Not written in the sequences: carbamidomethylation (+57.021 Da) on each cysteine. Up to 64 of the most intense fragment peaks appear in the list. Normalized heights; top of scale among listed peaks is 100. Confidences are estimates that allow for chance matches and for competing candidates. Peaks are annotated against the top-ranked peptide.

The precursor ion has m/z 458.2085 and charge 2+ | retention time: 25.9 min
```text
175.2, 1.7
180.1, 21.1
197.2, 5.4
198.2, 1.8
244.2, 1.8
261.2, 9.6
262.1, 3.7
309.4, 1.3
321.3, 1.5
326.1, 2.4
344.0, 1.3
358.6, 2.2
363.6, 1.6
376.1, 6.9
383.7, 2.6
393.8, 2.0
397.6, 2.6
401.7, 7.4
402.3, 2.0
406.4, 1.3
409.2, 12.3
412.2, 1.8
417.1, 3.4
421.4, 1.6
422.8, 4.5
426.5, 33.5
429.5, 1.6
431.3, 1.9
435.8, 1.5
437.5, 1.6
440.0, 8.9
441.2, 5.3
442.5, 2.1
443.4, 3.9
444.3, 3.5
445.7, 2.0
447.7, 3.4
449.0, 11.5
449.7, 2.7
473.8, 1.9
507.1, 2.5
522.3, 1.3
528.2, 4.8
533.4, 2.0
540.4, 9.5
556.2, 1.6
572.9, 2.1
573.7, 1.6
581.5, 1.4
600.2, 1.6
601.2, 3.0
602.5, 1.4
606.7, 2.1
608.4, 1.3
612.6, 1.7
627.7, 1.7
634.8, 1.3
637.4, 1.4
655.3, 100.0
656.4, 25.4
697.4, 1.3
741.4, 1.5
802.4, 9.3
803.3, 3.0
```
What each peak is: 409.2 (y(3) +FSR), 540.4 (y(4) +M), 655.3 (y(5) +D), 802.4 (y(6) +M(ox)), 401.7 (y(6)^2), 261.2 (b(2) +LM(ox)), 376.1 (b(3) +D), 507.1 (b(4) +M), 449.0 (precursor-H2O^2), 656.4 (y(5) 13C), 803.3 (y(6) 13C)
Sequence: LM(ox)DMFSR - firm, 99%
Modifications: oxidation on M2
Chemical formula: C38H62N10O12S2
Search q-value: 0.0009
Protein match: Probable eukaryotic initiation factor 4A (Tb10.61.2130, Q388E8)
Neutral mass: 914.402 Da
Order not shown by the fragments: F5-R7

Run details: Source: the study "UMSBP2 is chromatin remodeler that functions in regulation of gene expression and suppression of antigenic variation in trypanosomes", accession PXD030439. organism=Trypanosoma brucei. The study examines whether the Trypanosoma brucei zinc-finger protein UMSBP2 acts as a chromatin remodeler. Proteins binding UMSBP2 were captured from cell lysate on an affinity column carrying UMSBP2, eluted with high salt, separated by SDS-PAGE, and gel bands were identified by LC-MS/MS. Sample conditions: material: cell lysate; treatment: affinity pull-down with TbUMSBP2 bait; extract: high-salt eluate, SDS-PAGE gel band, tryptic digest. Protease used: trypsin. How were the spectra acquired? On LTQ Orbitrap, using CID. Fragments were measured at unit resolution, so match them within 0.5 m/z.